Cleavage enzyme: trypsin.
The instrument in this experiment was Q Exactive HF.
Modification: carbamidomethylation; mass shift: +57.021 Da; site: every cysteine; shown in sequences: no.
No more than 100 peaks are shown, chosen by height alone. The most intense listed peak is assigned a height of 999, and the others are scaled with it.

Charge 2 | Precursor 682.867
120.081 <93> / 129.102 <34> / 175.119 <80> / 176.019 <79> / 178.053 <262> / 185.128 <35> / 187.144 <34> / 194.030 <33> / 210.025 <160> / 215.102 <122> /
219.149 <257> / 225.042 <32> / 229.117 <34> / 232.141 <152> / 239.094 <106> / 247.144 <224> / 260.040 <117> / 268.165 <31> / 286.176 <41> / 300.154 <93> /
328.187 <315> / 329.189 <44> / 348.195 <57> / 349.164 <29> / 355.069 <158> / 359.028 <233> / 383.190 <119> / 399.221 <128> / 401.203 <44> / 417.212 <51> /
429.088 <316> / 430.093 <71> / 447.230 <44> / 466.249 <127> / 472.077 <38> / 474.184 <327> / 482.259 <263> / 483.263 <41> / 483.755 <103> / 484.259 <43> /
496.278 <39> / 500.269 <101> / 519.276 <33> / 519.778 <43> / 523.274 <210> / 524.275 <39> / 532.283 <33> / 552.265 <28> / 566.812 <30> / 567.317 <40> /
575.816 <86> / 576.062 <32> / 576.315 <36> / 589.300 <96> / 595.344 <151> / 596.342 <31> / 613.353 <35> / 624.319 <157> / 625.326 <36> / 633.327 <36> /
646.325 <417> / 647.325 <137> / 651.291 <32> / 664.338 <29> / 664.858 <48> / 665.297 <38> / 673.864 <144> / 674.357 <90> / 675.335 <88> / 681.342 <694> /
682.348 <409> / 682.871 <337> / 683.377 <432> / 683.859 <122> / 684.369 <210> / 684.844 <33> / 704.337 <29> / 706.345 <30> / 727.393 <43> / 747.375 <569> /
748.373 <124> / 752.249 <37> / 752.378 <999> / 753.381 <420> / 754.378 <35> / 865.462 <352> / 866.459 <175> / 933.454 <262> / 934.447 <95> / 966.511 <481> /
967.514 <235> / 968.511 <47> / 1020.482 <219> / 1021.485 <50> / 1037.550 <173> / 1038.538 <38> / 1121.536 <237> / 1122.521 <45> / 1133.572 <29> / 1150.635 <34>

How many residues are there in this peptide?
14 residues long.

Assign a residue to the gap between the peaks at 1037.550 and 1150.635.
They sit 113.085 apart, and that matches leucine or isoleucine (L/I) (residue mass 113.084).

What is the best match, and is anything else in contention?
VDLATIAGTGPHGR - very high

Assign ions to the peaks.
| m/z | ion |
|---|---|
| 175.119 | y1 |
| 185.128 | int(LA) |
| 215.102 | b2 |
| 229.117 | int(DL) |
| 232.141 | y2 |
| 268.165 | int(LAT-18) |
| 286.176 | int(LAT) |
| 300.154 | int(DLA) |
| 328.187 | b3 |
| 329.189 | b3 13C |
| 349.164 | int(GPHG) |
| 399.221 | b4 |
| 401.203 | int(DLAT) |
| 466.249 | y4 |
| 482.259 | b5-18 |
| 483.263 | b5-18 13C |
| 483.755 | y10^2 |
| 484.259 | y10^2 13C |
| 500.269 | b5 |
| 519.276 | y11^2 |
| 523.274 | y5 |
| 524.275 | y5 13C |
| 566.812 | y12-18^2 |
| 567.317 | y12-17^2 |
| 575.816 | y12^2 |
| 576.315 | y12^2 13C |
| 595.344 | b6-18 |
| 596.342 | b6-18 13C |
| 613.353 | b6 |
| 624.319 | y6 |
| 625.326 | y6 13C |
| 633.327 | y13^2 |
| 673.864 | parent-18^2 |
| 674.357 | parent-17^2 |
| 682.871 | parent^2 |
| 683.377 | parent^2 13C |
| 752.378 | y8 |
| 753.381 | y8 13C |
| 754.378 | y8 13C2 |
| 865.462 | y9 |
| 866.459 | y9 13C |
| 966.511 | y10 |
| 967.514 | y10 13C |
| 968.511 | y10 13C2 |
| 1037.550 | y11 |
| 1133.572 | b12 |
| 1150.635 | y12 |

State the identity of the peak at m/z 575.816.
The m/z 575.816 peak is y12^2, meaning the last 12 residues (LATIAGTGPHGR), charge 2+.

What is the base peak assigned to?
mz=752.378; ion=y8; description=the last 8 residues (AGTGPHGR), charge 1+

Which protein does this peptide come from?
Dihydrolipoamide acetyltransferase component of pyruvate dehydrogenase complex (odhB, P74510), residues 153 to 166.